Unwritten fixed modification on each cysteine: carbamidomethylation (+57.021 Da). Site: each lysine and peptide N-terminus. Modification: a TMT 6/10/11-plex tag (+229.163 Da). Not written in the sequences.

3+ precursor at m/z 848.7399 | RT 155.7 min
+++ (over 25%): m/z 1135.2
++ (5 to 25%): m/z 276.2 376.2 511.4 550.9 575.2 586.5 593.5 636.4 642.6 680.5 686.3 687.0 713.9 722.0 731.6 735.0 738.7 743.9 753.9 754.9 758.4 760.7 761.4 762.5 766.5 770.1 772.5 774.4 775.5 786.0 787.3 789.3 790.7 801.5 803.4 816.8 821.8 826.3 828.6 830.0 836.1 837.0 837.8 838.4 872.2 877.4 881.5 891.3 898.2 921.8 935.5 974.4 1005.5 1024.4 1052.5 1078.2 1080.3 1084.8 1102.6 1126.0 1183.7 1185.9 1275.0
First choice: IIDSDVTEEQFAEYTGQLPC - 90%
Modifications: only the fixed ones
Mass error: +1.5 ppm
Bond coverage: 7 of 19
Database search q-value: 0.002
Observed mass: 2543.198 Da
Explained peaks: 276.2 = y2; 680.5 = b10++; 753.9 = b11++; 789.3 = b12++; 838.4 = y7; 1005.5 = b16-H2O++; 1102.6 = b8; 1135.2 = b18++; 1183.7 = b19++

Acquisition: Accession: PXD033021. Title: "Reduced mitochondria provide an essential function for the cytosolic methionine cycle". The sample material stems from Paratrimastix pyriformis. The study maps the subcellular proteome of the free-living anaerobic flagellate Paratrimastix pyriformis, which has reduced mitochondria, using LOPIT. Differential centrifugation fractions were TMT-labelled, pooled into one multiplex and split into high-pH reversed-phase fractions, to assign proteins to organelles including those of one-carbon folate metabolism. Experimental condition: material: cells; tmt channels: differential centrifugation subcellular fractions (LOPIT). The digesting enzyme was trypsin. Fragment spectra were generated by CID and measured on Orbitrap Fusion. MS2 resolution: low (0.5 m/z tolerance).